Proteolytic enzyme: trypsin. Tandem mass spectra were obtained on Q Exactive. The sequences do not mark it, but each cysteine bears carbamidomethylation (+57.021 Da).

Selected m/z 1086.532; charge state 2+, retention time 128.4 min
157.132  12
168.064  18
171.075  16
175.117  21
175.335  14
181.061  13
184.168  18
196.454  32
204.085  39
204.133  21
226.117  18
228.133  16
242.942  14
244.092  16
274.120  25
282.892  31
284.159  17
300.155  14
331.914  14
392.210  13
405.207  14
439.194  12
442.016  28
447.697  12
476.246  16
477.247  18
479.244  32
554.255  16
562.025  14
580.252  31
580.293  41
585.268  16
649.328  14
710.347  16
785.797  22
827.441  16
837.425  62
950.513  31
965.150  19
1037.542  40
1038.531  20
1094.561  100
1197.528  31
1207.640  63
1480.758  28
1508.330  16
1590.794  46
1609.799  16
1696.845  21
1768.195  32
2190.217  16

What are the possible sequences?
* LCTTSECLLGSLGSLTSSTGK [99%]

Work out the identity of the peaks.
ion	m/z
y12	1094.561
y13	1207.640
y9	837.425
y6	580.293
y11	1037.542
y5	479.244
y10	950.513
y15	1480.758
b2	274.120
y2	204.133
y17	1696.845
y16	1609.799
y4	392.210

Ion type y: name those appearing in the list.
y2, y4, y5, y6, y9, y10, y11, y12, y13, y15, y16 and y17.

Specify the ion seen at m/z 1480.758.
m/z 1480.758, ion y15, the last 15 residues (CLLGSLGSLTSSTGK), charge 1+.

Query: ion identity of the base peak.
The peak at m/z 1094.561 comes from y12, that is, the last 12 residues (GSLGSLTSSTGK), charge 1+.

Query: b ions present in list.
b2.